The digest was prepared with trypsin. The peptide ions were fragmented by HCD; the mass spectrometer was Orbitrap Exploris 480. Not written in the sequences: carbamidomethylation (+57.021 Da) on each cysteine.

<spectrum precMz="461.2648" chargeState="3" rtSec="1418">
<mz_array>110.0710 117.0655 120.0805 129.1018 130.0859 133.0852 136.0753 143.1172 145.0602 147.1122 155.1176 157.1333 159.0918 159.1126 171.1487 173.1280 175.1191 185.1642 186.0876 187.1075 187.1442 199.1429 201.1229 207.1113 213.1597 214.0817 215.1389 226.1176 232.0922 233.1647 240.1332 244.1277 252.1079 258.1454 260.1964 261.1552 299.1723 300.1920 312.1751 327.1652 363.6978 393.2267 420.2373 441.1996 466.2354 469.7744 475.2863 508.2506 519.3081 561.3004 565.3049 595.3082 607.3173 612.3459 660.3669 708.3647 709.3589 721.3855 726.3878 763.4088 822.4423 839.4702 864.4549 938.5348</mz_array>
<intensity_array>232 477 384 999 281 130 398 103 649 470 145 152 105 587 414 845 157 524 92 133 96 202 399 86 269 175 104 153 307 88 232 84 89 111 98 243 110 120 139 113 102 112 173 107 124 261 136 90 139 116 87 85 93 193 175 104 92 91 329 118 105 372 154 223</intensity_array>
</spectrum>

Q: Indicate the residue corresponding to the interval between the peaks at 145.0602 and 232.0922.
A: The spacing of 87.0320 matches serine (S), whose residue mass is 87.0320.

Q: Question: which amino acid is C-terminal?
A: Lysine, symbol K.

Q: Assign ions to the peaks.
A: 110.0710 -> imm(H), 117.0655 -> a2, 129.1018 -> y1-H2O, 130.0859 -> y1-NH3, 145.0602 -> b2, 147.1122 -> y1, 214.0817 -> b3-H2O, 232.0922 -> b3, 240.1332 -> int(GSL-H2O), 244.1277 -> y2-NH3, 258.1454 -> int(GSL), 261.1552 -> y2, 300.1920 -> int(SLV), 327.1652 -> b4-H2O, 363.6978 -> y6^2, 420.2373 -> y7^2, 469.7744 -> y8^2, 475.2863 -> y4, 519.3081 -> y9^2, 612.3459 -> y5, 709.3589 -> y6-NH3, 726.3878 -> y6, 822.4423 -> y7-NH3, 839.4702 -> y7, 938.5348 -> y8

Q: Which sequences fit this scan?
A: SGSLVVINHTINK
Confidence in the match: 0.99

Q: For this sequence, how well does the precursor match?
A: Calculated m/z: 461.2648; error: 0.0 ppm.

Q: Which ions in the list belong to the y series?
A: y1, y2, y4, y5, y6, y7, y8 and y9.